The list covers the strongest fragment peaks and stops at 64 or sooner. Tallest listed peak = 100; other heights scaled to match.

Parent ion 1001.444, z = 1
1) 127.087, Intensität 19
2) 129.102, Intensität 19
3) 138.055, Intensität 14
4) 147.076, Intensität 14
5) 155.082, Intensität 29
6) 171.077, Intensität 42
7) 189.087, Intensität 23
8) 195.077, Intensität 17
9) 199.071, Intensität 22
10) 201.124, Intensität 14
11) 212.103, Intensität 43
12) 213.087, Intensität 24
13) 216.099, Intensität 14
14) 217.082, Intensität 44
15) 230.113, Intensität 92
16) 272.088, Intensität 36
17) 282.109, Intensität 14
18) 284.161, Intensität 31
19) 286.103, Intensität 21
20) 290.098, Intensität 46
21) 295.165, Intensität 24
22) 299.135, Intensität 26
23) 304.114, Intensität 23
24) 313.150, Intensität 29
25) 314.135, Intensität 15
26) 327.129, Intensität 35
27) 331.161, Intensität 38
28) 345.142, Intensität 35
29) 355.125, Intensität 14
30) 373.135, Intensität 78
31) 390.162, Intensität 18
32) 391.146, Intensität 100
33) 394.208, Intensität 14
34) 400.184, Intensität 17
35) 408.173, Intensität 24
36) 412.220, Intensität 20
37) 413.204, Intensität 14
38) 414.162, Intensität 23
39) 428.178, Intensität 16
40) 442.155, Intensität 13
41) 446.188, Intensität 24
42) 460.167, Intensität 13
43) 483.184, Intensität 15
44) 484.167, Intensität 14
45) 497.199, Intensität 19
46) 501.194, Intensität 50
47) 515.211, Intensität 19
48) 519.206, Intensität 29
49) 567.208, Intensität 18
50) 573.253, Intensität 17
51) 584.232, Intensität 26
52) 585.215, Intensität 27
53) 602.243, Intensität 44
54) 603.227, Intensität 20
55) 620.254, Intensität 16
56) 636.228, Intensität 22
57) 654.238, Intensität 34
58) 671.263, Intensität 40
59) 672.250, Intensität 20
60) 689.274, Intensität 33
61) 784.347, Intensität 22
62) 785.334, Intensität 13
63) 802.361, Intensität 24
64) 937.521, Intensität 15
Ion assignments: y2 +LY (295.165); b3 +SSD (290.098); b4 +T (391.146); b5 +Q (519.206); b6 +T (620.254); b4-H2O (373.135); b5-H2O (501.194); b6-H2O (602.243); b6-NH3 (603.227); b7-H2O (689.274); b8-H2O (802.361); a2 (147.076); internal SDT-H2O (286.103); internal SDT (304.114); internal TQT-H2O (313.150); internal DTQ-H2O (327.129); internal TQT (331.161); internal DTQ (345.142); internal DTQT (446.188)
Peptide call: SSDTQTSLY, 0.99
Mods: none
Explained intensity: 40%
Cleavages seen: 5 of 8
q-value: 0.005
Organism: Homo sapiens
Stretches of unproven order: S1-D3, L8-Y9

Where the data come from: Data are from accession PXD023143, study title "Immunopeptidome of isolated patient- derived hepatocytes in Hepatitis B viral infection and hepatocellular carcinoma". The sample is from Homo sapiens. Conditions of this sample: extract: HLA-I bound peptides (immunoprecipitation). Digestion: none; peptides measured without protease treatment. Acquired on Orbitrap Fusion Lumos with HCD.